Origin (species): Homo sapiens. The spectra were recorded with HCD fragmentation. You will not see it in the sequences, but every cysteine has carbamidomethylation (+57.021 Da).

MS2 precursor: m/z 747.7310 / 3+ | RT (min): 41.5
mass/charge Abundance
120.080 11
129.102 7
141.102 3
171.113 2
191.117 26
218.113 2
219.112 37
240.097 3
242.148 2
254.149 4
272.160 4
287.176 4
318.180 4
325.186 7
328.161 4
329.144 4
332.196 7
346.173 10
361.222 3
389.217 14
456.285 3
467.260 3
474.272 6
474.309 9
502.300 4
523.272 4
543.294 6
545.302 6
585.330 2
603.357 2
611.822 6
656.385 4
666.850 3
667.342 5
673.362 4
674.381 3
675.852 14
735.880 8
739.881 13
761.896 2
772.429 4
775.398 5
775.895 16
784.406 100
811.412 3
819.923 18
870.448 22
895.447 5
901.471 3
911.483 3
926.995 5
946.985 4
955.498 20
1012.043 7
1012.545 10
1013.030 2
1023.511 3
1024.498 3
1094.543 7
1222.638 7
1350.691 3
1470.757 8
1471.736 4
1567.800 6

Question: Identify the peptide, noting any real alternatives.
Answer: AFLGLTAPPGSKEAEVQAKQQA
Probability: 0.99

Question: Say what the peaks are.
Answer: {"y15++": 784.406, "b2": 219.112, "a2": 191.117, "y17++": 870.448, "y19++": 955.498, "y16++": 819.923, "y15-NH3++": 775.895, "b4": 389.217, "imm(F)": 120.080, "b11": 1012.545, "y3": 346.173, "a5": 474.309, "y14++": 735.880, "y14": 1470.757, "b3": 332.196, "y20++": 1012.043, "y5": 545.302, "y15": 1567.800, "y18++": 926.995, "y15-H2O++": 775.398, "y7": 772.429, "y6": 673.362, "y3-NH3": 329.144, "y3-H2O": 328.161, "internal-FLG": 318.180, "y19-NH3++": 946.985, "internal-GLT": 272.160, "b5": 502.300, "internal-GLT-H2O": 254.149, "a4": 361.222, "y8": 901.471, "b7": 674.381, "internal-PPGSK": 467.260, "y16-NH3++": 811.412, "internal-LG": 171.113, "y2": 218.113}

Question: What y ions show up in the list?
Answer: y2, y3, y5, y6, y7, y8, y14, y15, y16, y17, y18, y19 and y20.

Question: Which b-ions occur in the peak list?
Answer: b2, b3, b4, b5, b7 and b11.

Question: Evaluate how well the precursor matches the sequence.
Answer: We calculate m/z 747.7340, so the error is -4.0 ppm.

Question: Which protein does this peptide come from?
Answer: Adapter SH3BGRL (SH3BGRL, O75368), residues 93 to 114.